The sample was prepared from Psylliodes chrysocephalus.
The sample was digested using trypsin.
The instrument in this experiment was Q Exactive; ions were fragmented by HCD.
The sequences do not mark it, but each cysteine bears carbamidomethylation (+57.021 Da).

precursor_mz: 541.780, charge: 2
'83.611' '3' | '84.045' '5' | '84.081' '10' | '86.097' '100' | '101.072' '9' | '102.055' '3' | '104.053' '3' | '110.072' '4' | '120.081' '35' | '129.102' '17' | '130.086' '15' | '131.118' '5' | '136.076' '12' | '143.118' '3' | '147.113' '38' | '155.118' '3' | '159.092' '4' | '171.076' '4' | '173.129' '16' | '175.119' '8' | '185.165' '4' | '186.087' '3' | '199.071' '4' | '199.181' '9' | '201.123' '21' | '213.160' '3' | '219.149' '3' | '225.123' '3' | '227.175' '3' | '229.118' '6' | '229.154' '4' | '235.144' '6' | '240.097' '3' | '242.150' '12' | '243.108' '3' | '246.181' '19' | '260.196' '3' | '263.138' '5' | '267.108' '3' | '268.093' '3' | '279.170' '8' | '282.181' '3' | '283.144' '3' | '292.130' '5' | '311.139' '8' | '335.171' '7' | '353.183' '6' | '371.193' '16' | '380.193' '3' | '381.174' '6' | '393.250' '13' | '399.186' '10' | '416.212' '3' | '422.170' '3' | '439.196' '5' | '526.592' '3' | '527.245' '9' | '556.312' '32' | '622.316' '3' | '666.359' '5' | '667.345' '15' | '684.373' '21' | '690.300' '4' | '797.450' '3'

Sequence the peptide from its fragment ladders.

The neutral mass calculated from the precursor m/z 541.780 and charge 2+ is 1081.545 Da.

y series, reading in from the C-terminus, initial value water plus a proton (19.018):
y1 147.113: +128.095 = K
y2 246.181: +99.068 = V
y3 393.250: +147.069 = F
y4 556.312: +163.062 = Y
y5 684.373: +128.061 = Q
y6 797.450: +113.077 = L/I
Last y -> MH+ (whole peptide): 285.10 = unidentified residues

From the N-terminus, the b series, with one proton (1.007) as its origin:
b(n) 199.071: +198.064 = unidentified residues
b(n) 399.186: +200.115 = possibly L/I + S, or T + V (order not shown)
b(n) 527.245: +128.059 = Q

Given the precursor mass, the b ion at 199.071 and the y ion at 797.450 break bonds that are 87.04 apart: S

These singly charged ions give only part of the sequence: <gap 198.064>SLQYFVK. Leu and Ile weigh the same, so both are written L.

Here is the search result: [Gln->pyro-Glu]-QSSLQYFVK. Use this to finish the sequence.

198.064 Da is [Gln->pyro-Glu]-QS, whose residues add up to 198.064.
Total: 1081.544 Da calculated, 1081.545 Da from the precursor.

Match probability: 99%
Matched peaks: 84.05: a1; 84.08: K-NH3 immonium; 86.10: L/I immonium; 101.07: Q immonium; 120.08: F immonium; 129.10: y1-H2O; 130.09: y1-NH3; 136.08: Y immonium; 147.11: y1; 171.08: a2; 173.13: int SL-CO; 199.07: b2; 201.12: int SL; 229.15: y2-NH3; 242.15: int LQ; 246.18: y2; 268.09: b3-H2O; 283.14: int YF-CO; 292.13: int QY; 311.14: int YF; 371.19: a4; 381.17: b4-H2O; 393.25: y3; 399.19: b4; 416.21: int SSLQ; 439.20: int QYF; 527.25: b5; 556.31: y4; 667.35: y5-NH3; 684.37: y5; 797.45: y6